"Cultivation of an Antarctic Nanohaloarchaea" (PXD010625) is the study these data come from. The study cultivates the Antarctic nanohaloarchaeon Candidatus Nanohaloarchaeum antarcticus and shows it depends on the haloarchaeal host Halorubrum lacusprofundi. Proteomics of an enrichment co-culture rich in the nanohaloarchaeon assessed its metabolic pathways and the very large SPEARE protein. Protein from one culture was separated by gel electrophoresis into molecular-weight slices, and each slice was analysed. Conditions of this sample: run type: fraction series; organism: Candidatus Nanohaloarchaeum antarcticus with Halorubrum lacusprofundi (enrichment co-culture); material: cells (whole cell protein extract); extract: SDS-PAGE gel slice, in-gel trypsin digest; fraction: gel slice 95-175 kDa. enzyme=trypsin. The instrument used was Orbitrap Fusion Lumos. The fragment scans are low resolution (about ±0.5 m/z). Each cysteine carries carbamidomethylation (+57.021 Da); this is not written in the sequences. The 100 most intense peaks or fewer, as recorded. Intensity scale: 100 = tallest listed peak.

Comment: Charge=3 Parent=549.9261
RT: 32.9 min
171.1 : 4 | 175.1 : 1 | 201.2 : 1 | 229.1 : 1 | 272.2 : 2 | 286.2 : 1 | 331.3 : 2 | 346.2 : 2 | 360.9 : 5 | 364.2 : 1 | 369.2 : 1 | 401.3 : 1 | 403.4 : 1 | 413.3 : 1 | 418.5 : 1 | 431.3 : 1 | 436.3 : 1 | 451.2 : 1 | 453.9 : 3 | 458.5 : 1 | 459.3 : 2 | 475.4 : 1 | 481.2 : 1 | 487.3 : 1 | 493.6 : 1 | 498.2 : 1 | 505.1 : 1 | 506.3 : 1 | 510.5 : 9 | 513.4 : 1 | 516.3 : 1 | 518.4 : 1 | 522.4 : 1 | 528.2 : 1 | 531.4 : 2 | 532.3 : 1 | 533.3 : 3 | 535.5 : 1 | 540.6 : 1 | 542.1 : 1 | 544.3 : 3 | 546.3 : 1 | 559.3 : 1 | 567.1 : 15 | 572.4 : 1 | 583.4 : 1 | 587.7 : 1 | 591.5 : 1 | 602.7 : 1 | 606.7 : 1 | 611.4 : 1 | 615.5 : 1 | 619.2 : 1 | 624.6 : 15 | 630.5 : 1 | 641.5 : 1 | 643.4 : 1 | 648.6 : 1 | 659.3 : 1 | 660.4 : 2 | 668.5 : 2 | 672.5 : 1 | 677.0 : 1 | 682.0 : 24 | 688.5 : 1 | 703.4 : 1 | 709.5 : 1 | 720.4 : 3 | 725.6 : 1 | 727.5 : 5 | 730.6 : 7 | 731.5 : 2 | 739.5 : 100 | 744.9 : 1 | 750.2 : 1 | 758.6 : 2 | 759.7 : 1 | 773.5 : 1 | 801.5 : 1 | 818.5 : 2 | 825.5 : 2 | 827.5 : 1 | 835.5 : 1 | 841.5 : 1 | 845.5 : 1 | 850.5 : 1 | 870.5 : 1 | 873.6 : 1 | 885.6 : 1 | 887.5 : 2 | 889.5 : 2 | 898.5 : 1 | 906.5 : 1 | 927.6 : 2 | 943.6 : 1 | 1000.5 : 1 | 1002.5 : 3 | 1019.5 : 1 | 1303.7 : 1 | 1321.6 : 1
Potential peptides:
1) GLDDDILADEMERR (0.99)
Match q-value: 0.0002
Matched peaks: 171.1 (b2); 360.9 (y5 2+); 453.9 (y7 2+); 510.5 (y8 2+); 544.3 (prec-H2O 3+); 567.1 (y9 2+); 624.6 (y10 2+); 682.0 (y11 2+); 720.4 (y5); 730.6 (y12-H2O 2+); 739.5 (y12 2+); 889.5 (y7-NH3); 1002.5 (y8-NH3)